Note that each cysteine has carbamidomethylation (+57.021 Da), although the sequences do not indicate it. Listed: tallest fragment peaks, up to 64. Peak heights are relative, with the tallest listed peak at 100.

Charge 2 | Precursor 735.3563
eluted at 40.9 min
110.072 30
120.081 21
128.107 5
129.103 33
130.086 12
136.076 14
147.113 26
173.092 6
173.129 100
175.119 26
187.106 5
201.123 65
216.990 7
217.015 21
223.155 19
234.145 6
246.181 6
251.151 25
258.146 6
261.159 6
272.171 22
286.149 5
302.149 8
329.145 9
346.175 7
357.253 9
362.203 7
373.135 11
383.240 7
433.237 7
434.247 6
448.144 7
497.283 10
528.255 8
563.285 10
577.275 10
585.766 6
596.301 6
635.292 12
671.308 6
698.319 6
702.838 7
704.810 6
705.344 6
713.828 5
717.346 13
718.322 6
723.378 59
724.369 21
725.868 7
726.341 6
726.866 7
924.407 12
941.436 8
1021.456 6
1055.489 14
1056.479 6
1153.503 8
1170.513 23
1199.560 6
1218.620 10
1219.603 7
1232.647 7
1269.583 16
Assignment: SIVDNW(+31.99)PENHVK 90%
Chemical formula: C64H96N18O22 | Monoisotopic mass: 1468.6947 Da | Mass error: +2.3 ppm | Explained intensity: 51% | Bond coverage: 8 of 11 | Protein match: NAD-dependent malic enzyme, mitochondrial (Me2, Q99KE1) | Position in protein: 145-156 | Protein's organism: Mus musculus
Peak labels: 110.072 Imm-H, 129.103 y(1)-H2O, 130.086 y(1)-NH3, 147.113 y(1), 173.129 a(2), 201.123 b(2), 246.181 y(2), 329.145 int(VDN), 383.240 y(3), 448.144 int(DNW(+31.99)), 497.283 y(4), 528.255 y(8)(2+), 577.275 int(PENHV), 585.766 y(9)(2+), 635.292 y(10)(2+), 723.378 y(6), 1055.489 y(8), 1170.513 y(9), 1269.583 y(10)

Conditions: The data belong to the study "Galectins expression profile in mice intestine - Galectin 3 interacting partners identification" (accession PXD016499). Species sampled: Mus musculus. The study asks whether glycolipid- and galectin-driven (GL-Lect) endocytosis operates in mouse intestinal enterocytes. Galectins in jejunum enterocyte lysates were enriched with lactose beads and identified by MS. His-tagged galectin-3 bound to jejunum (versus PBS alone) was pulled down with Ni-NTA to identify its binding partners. Cleavage enzyme: trypsin. Fragmentation was carried out by HCD.